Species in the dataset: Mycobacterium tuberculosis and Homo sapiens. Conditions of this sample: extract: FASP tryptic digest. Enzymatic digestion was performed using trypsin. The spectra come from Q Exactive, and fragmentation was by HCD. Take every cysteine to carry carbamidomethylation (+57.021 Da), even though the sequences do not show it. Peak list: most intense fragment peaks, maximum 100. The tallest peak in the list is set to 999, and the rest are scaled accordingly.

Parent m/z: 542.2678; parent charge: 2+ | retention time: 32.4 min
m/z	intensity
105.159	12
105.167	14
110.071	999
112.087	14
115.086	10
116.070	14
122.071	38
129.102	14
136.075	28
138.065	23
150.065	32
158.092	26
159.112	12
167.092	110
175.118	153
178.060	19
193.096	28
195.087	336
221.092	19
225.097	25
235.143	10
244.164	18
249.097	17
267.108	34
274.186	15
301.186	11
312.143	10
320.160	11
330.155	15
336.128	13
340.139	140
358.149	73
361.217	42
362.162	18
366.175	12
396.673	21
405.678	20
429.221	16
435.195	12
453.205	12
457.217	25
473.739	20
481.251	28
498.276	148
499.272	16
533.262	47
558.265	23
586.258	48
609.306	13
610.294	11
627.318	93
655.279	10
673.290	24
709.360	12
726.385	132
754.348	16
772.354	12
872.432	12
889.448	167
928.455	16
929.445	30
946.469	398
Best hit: HGYVEHSVR
How sure: very strong
Mods: none
Elemental formula: C47H70N16O14
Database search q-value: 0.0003
Termini: one end was not made by the enzyme
Peak annotations: 110.071 [imm. H]; 112.087 [imm. R-NH3]; 136.075 [imm. Y]; 158.092 [y1-NH3]; 167.092 [a2]; 175.118 [y1]; 193.096 [internal-GY-CO]; 195.087 [b2]; 221.092 [internal-GY]; 225.097 [internal-HS]; 249.097 [internal-EH-H2O]; 267.108 [internal-EH]; 274.186 [y2]; 320.160 [internal-GYV]; 330.155 [a3]; 340.139 [b3-H2O]; 358.149 [b3]; 361.217 [y3]; 362.162 [b6^2+]; 366.175 [internal-VEH]; 396.673 [b7-H2O^2+]; 405.678 [b7^2+]; 429.221 [a4]; 453.205 [internal-VEHS]; 457.217 [b4]; 473.739 [y8^2+]; 481.251 [y4-NH3]; 498.276 [y4]; 533.262 [prec-H2O^2+]; 558.265 [a5]; 586.258 [b5]; 609.306 [y5-H2O]; 610.294 [y5-NH3]; 627.318 [y5]; 709.360 [y6-NH3]; 726.385 [y6]; 889.448 [y7]; 928.455 [y8-H2O]; 929.445 [y8-NH3]; 946.469 [y8]